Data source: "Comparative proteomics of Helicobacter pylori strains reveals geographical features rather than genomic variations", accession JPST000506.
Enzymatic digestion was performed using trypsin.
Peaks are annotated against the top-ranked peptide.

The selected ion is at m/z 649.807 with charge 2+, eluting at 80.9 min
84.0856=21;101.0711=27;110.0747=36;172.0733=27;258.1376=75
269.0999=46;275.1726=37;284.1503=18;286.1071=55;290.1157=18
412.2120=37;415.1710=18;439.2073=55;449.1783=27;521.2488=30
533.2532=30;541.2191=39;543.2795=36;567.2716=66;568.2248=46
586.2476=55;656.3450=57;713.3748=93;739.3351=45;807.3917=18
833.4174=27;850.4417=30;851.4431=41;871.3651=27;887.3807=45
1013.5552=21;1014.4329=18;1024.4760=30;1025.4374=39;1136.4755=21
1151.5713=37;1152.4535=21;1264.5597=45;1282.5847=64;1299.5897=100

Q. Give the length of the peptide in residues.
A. The peptide is 11 residues long.

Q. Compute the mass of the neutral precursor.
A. Take the m/z, subtract 1.00728, multiply what remains by 2, and you get 1297.599 Da.

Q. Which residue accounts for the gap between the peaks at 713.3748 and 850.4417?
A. The gap amounts to 137.0669; the matching residue is histidine (H) at residue mass 137.0589.

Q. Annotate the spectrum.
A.
275.1726  y2+
543.2795  y4+
656.3450  y5+
713.3748  y6+
850.4417  y7+
172.0733  b2+
449.1783  b4+
586.2476  b5+
887.3807  b8+
833.4174  y7-NH3+
568.2248  b5-H2O+
415.1710  int(NYH)
101.0711  imm(Q)

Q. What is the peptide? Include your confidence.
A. NGNYHGIMHQK 0.99